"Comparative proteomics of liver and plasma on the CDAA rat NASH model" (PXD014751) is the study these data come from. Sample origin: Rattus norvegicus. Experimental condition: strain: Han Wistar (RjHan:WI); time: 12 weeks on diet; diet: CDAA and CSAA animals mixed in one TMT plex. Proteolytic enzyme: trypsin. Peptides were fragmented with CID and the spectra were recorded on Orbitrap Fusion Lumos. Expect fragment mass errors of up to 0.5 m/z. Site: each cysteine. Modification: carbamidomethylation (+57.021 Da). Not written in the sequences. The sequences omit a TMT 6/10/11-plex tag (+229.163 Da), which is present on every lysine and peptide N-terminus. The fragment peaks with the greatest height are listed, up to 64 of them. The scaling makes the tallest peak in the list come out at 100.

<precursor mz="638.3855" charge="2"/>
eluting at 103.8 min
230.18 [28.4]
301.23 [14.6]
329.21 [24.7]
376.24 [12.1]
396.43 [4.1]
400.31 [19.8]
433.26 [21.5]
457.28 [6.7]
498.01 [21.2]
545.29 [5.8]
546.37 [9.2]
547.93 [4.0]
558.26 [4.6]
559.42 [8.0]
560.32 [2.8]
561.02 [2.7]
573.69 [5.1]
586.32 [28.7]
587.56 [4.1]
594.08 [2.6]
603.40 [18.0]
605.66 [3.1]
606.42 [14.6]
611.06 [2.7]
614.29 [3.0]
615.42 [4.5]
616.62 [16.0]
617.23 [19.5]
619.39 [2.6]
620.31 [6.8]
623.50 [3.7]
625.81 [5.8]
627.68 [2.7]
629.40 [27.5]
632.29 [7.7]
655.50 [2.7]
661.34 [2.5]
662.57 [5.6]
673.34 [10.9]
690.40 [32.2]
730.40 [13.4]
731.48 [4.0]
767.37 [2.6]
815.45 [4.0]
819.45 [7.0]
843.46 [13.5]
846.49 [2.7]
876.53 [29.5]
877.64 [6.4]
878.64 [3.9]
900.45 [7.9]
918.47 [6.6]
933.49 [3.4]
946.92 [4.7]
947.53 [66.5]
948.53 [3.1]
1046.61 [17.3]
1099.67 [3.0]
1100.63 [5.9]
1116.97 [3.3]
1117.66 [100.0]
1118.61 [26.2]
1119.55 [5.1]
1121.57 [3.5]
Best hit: VAGESGLGK
Est. probability: 99%
Modifications: only the fixed ones
Formula: C50[13C]8H100N12[15N]2O17
Calculated mass: 1274.7600 Da
Error: -2.8 ppm
Share of listed intensity explained: 50%
Backbone bonds with an ion: 8 of 8
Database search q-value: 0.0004
Measured neutral mass: 1274.756 Da
Residues whose order the peaks leave open: none
Marked peaks: 376.24 (y(1)), 433.26 (y(2)), 546.37 (y(3)), 603.40 (y(4)), 690.40 (y(5)), 819.45 (y(6)), 876.53 (y(7)), 947.53 (y(8)), 329.21 (b(1)), 400.31 (b(2)), 457.28 (b(3)), 586.32 (b(4)), 673.34 (b(5)), 730.40 (b(6)), 843.46 (b(7)), 900.45 (b(8)), 301.23 (a(1)), 815.45 (a(7)), 629.40 (p-H2O²⁺), 731.48 (b(6) M+1), 877.64 (y(7) M+1), 948.53 (y(8) M+1)